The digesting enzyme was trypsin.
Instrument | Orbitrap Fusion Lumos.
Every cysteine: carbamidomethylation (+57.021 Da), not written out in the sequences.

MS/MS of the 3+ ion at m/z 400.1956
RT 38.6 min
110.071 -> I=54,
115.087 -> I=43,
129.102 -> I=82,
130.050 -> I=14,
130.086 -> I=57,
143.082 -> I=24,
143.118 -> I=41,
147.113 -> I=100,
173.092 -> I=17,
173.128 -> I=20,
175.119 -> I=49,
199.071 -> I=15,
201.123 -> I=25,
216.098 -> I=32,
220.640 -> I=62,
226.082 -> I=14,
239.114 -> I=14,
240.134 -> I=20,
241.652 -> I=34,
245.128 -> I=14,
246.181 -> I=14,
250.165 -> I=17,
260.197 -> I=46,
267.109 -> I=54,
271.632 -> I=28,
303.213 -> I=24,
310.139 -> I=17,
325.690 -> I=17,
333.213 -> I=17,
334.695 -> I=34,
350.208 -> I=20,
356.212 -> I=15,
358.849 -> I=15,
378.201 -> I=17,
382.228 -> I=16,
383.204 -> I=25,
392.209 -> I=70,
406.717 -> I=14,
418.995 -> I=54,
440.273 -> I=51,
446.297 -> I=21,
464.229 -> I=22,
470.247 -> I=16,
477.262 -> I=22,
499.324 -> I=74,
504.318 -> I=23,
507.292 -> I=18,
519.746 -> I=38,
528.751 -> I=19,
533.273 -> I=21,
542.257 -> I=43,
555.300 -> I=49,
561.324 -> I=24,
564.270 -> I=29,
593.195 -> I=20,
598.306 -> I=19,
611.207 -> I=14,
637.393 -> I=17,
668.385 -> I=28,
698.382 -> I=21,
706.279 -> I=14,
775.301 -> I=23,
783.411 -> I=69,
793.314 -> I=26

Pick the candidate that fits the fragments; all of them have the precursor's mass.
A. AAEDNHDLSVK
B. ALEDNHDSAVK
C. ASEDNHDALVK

A - AAEDNHDLSVK.

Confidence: 0.99
Peak identities: 110.071: imm(H), 115.087: a2, 129.102: y1-H2O, 130.086: y1-NH3, 143.082: b2, 147.113: y1, 246.181: y2, 333.213: y3, 406.717: y7^2, 446.297: y4, 464.229: y8^2, 519.746: y9-H2O^2, 528.751: y9^2, 561.324: y5, 564.270: y10^2, 698.382: y6